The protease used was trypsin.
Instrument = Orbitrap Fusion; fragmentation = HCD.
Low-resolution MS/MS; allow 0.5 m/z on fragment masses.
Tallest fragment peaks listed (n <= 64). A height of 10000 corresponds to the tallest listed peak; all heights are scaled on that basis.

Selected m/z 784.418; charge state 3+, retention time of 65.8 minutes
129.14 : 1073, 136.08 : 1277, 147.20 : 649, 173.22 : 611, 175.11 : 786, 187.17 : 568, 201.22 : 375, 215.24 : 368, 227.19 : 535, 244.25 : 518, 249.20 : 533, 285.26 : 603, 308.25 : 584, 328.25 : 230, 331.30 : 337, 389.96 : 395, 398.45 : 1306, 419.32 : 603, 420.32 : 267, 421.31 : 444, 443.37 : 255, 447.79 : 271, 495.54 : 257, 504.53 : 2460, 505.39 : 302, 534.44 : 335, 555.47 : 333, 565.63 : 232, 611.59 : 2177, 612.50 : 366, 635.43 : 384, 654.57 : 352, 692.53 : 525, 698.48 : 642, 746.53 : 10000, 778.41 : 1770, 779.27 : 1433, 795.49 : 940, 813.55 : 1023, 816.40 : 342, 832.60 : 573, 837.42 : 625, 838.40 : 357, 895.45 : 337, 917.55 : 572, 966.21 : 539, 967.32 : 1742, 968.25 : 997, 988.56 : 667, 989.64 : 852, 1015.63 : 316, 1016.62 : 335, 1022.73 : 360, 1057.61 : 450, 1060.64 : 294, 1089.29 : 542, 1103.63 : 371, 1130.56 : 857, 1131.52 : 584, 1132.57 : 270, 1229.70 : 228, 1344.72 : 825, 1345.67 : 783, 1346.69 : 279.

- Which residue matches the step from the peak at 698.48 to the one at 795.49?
  The difference is 97.01, which corresponds to proline (P), residue mass 97.05.

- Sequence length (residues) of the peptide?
  Residues: 20.

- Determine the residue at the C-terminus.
  It is arginine (R).

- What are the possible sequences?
  DFRPVSSIIDVDLVPETHRR 99%

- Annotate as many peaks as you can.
  - y1, 175.11
- y4^2, 285.26
- b5^2, 308.25
- y2, 331.30
- y6^2, 398.45
- b3, 419.32
- y7^2, 447.79
- y8^2, 504.53
- y10^2, 611.59
- y5, 698.48
- y19^3, 746.53
- y6, 795.49
- y17^2, 967.32
- y8-H2O, 989.64
- b9, 1015.63
- b19^2, 1089.29
- b10, 1130.56
- b10 iso1, 1131.52
- b11, 1229.70
- b12, 1344.72
- b12 iso1, 1345.67

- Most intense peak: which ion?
  m/z 746.53 is identified as y19^3, representing the last 19 residues (FRPVSSIIDVDLVPETHRR), charge 3+.

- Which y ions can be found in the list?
  y1, y2, y4, y5, y6, y7, y8, y10, y17 and y19.

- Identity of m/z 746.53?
  The ion y19^3 accounts for m/z 746.53: the last 19 residues (FRPVSSIIDVDLVPETHRR), charge 3+.